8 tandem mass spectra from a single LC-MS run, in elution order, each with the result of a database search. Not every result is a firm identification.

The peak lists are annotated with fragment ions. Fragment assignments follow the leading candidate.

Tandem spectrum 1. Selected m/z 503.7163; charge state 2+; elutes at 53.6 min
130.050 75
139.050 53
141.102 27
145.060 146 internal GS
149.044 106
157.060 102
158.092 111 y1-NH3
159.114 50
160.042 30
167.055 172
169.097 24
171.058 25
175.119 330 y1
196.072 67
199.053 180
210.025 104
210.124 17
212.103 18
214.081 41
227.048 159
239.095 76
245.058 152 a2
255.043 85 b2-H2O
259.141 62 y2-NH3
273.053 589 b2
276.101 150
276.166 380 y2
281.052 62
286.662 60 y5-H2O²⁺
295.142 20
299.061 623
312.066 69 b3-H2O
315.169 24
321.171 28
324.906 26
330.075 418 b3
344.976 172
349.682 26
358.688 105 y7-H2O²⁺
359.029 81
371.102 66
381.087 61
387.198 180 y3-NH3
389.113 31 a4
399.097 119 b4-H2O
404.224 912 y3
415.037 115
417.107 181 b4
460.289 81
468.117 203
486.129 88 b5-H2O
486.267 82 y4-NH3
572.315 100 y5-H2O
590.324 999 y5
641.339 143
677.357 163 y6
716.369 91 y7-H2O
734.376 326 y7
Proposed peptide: C[+39.9949]EGSSVQTR
Conf.: 0.75

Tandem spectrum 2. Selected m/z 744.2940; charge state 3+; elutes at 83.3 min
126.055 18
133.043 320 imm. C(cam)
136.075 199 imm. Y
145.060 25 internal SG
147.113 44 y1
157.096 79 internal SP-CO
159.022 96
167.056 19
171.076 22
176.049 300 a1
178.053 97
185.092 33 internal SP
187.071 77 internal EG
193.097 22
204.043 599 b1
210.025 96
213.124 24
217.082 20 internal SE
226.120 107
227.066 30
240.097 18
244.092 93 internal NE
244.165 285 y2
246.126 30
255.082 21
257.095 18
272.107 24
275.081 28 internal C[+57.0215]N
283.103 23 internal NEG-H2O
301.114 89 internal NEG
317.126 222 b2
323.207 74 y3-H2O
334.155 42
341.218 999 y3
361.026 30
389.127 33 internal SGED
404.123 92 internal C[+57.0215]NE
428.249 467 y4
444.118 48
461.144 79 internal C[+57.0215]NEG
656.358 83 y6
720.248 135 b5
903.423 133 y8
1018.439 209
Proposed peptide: [+43.0058]-C[+57.0215]IC[+57.0215]NEGYSGEDC[+57.0215]SEVSPPK
Conf.: 0.90
Matched intensity: 82% | Bond coverage: 9 of 18 | From protein: Tenascin (TNC, P24821) | Protein positions: 609-627

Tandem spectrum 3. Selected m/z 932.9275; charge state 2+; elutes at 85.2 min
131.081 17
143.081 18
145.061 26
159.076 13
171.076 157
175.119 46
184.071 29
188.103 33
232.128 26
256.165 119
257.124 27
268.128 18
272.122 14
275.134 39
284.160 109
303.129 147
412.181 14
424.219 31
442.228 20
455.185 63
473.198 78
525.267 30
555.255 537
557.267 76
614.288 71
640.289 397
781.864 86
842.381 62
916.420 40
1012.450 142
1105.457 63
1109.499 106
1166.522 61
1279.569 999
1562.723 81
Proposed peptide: no confident match

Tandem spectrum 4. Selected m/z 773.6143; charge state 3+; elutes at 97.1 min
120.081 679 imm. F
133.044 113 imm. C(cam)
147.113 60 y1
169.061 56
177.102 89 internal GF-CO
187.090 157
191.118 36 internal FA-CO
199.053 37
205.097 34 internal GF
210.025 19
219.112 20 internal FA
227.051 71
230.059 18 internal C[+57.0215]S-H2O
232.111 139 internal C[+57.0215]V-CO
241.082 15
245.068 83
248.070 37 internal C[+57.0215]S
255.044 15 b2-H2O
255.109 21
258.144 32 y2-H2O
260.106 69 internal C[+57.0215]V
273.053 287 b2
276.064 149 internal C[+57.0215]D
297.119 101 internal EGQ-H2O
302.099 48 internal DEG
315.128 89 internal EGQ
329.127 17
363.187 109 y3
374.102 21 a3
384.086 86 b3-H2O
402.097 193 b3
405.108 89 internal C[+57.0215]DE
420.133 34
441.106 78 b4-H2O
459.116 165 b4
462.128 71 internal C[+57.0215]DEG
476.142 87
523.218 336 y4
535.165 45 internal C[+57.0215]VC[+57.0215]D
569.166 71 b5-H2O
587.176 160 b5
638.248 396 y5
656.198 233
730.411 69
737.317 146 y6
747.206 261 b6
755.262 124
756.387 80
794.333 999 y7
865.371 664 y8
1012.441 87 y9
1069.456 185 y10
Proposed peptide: C[+39.9949]EEGQC[+57.0215]VC[+57.0215]DEGFAGVDC[+57.0215]SEK
Conf.: 0.75

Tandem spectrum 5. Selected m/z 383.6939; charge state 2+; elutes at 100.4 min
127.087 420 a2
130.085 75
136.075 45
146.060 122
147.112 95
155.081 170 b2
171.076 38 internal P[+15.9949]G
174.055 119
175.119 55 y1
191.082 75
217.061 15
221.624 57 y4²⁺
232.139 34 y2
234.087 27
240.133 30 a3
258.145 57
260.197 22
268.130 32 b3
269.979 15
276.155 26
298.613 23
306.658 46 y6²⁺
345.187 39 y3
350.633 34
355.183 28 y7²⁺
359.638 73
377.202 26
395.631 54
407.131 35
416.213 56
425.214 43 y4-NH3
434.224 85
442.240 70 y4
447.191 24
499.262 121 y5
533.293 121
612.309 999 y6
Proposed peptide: GPP[+15.9949]GPP[+15.9949]GR
Conf.: 0.75

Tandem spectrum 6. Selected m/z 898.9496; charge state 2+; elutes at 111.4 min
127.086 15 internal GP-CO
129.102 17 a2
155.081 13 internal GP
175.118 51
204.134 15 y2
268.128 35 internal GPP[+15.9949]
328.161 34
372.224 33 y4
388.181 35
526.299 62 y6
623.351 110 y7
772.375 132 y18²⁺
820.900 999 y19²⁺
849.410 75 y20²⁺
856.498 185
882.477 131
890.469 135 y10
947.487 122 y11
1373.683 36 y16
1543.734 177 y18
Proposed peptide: VGPP[+15.9949]GPSGNAGPP[+15.9949]GPPGPAGK
Conf.: 0.70

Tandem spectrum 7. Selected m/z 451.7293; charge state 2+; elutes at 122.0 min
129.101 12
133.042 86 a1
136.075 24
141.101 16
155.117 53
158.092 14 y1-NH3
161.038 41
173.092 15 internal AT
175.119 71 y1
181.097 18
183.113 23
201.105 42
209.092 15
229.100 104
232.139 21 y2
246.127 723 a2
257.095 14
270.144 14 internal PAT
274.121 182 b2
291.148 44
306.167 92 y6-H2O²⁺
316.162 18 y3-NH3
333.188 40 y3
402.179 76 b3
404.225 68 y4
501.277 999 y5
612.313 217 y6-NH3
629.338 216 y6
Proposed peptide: C[+57.0215]LQPATGR
Conf.: 0.99
Matched intensity: 88% | Bond coverage: 6 of 7

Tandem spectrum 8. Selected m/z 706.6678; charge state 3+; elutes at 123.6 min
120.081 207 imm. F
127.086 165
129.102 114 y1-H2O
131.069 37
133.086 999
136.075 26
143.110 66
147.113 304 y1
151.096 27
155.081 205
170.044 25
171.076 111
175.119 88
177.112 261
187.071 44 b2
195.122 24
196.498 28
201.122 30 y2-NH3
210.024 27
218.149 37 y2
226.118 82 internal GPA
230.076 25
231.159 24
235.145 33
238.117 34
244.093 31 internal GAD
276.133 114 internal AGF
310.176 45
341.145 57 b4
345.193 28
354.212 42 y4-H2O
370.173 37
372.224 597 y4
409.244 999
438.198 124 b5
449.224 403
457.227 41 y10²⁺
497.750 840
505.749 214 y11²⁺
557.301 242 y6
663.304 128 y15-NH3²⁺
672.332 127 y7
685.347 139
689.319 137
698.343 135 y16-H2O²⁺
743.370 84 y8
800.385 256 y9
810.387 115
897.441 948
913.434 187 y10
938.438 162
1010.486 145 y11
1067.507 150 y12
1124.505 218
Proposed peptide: GEPGPP[+15.9949]GPAGFAGPP[+15.9949]GADGQPGAK
Conf.: 0.55
Other possibilities: GEPGPP[+15.9949]GPAGFAGP[+15.9949]PGADGQPGAK - 0.10
The peaks do not settle the modification site.

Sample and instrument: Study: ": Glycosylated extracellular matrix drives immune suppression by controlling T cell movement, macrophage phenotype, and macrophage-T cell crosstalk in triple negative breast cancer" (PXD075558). The sample was prepared from Homo sapiens. Peptides were generated by digestion with trypsin. What were the spectra measured on? Q Exactive.